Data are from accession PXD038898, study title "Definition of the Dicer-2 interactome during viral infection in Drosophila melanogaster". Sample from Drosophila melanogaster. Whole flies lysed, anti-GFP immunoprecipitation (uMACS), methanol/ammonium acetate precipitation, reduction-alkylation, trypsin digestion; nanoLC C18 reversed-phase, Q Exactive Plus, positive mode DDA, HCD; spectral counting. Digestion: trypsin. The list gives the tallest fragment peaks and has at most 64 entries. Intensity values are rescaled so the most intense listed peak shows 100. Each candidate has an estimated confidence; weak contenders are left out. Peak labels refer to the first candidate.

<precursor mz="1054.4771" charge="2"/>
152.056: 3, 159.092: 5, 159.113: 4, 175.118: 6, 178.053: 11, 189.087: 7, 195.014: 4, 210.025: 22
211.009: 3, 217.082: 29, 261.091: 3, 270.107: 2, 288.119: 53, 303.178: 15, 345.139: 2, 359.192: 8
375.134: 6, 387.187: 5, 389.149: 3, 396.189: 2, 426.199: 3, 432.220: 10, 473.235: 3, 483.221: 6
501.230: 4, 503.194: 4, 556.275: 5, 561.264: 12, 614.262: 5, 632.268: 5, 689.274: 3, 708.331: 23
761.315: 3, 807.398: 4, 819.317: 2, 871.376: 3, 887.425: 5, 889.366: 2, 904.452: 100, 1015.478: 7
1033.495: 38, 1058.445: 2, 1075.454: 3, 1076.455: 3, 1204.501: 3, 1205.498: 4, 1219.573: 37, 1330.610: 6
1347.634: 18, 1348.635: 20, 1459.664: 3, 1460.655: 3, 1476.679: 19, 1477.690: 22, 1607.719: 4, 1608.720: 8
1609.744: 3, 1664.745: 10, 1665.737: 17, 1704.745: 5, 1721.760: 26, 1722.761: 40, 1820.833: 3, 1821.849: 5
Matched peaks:
mz,ion
904.452,y7
288.119,b3
1722.761,y14+i
1033.495,y8
1219.573,y9
217.082,b2
1721.760,y14
708.331,y5
1477.690,y11+i
1348.635,y10+i
1476.679,y11
1347.634,y10
1665.737,y13+i
303.178,y2
561.264,y4
1664.745,y13
432.220,y3
359.192,a4
1015.478,y8-H2O
189.087,a2
375.134,int GGME
1330.610,y10-NH3
175.118,y1
483.221,b6-H2O
1821.849,y15+i
614.262,b7-H2O
387.187,b4
887.425,y7-NH3
1704.745,y14-NH3
632.268,b7
159.092,imm(W)
1205.498,b11+i
1607.719,y12
501.230,b6
807.398,y6
426.199,b5-H2O
261.091,int ME
761.315,b8
473.235,a6
1076.455,b10+i
1820.833,y15
1204.501,b11
389.149,int MEQ
1075.454,b10
889.366,b9
270.107,b3-H2O
Best match: SEAVGGMEQWEPVFEEQR
Confidence: high, 99%
Modifications: none
Elemental formula: C91H134N24O32S
Share of listed intensity explained: 88%
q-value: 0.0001
Taxon: Drosophila melanogaster
Neutral mass: 2106.940 Da
Residues whose order the peaks leave open: S1-E2